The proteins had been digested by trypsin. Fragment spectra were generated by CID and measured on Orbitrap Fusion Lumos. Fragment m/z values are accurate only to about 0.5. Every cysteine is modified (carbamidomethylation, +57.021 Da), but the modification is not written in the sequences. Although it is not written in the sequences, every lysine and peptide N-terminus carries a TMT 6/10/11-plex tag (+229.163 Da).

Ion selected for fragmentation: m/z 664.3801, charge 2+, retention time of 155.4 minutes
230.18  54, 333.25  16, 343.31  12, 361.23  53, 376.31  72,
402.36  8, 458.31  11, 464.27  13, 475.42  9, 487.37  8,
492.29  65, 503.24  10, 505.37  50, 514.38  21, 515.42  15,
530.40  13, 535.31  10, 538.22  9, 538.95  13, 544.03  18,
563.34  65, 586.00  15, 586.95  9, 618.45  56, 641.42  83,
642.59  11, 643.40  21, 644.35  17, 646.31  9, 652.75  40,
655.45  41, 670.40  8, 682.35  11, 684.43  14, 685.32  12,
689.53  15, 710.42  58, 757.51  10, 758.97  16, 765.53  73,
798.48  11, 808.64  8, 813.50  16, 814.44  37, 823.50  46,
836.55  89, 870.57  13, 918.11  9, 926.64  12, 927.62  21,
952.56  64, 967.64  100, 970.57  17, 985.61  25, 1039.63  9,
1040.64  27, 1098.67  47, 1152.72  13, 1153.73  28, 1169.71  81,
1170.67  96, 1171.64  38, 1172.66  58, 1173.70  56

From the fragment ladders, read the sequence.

The neutral mass is 1326.746 Da for the 2+ precursor at m/z 664.3801.

y series, C-terminal residue first, counted from water plus a proton (19.018):
y1 376.31: +357.29 = K(+229.16)
y2 505.37: +129.06 = E
y3 618.45: +113.08 = L/I
y4 765.53: +147.08 = F
y5 836.55: +71.02 = A
y6 967.64: +131.09 = M
Delta mass, final y ion to intact peptide (MH+): 360.11 = M with the terminal +229.16

From the N-terminus, the b series, with one proton (1.007) as its origin:
b1 361.23: +360.22 = M with the terminal +229.16
b2 492.29: +131.06 = M
b3 563.34: +71.05 = A
b4 710.42: +147.08 = F
b5 823.50: +113.08 = L/I
b6 952.56: +129.06 = E
Beyond the last b ion, up to the whole peptide (MH+, less water): 357.18 = K(+229.16)

For the matched peptide, MMAFLEK, the calculated mass is 1326.745 Da. Telling L from I takes more than these masses.

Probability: 99%
What each peak is: 333.25 [a_1], 361.23 [b_1], 376.31 [y_1], 464.27 [a_2], 487.37 [y_2-H2O], 492.29 [b_2], 505.37 [y_2], 535.31 [a_3], 563.34 [b_3], 618.45 [y_3], 655.45 [precursor-H2O++], 710.42 [b_4], 765.53 [y_4], 823.50 [b_5], 836.55 [y_5], 952.56 [b_6], 967.64 [y_6]